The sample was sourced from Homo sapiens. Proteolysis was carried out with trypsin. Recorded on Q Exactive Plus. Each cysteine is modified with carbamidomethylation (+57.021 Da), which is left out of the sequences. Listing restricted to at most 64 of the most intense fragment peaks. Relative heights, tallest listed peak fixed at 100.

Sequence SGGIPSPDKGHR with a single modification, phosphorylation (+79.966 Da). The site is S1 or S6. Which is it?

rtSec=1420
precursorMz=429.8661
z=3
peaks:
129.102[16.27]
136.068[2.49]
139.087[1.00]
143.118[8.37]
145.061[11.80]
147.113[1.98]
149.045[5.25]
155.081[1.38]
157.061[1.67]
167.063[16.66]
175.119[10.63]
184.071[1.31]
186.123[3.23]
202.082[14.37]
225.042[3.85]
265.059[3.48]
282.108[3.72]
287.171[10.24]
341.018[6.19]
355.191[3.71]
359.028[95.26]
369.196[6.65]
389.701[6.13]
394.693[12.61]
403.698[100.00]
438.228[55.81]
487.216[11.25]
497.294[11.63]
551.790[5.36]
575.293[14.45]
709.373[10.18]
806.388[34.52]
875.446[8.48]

Answer: S6 (SGGIPS(ph)PDKGHR). b2 at 145.061, b3 at 202.082 and y8++ at 487.216 will fit S6 but will not fit S1.

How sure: 99%
Ion assignments: 145.061 (b2) | 175.119 (y1) | 184.071 (b3-H2O) | 202.082 (b3) | 355.191 (y6++) | 369.196 (y3) | 389.701 (y7-H3PO4++) | 438.228 (y8-H3PO4++) | 487.216 (y8++) | 497.294 (y4) | 551.790 (y11-H3PO4++) | 709.373 (y6) | 875.446 (y8-H3PO4)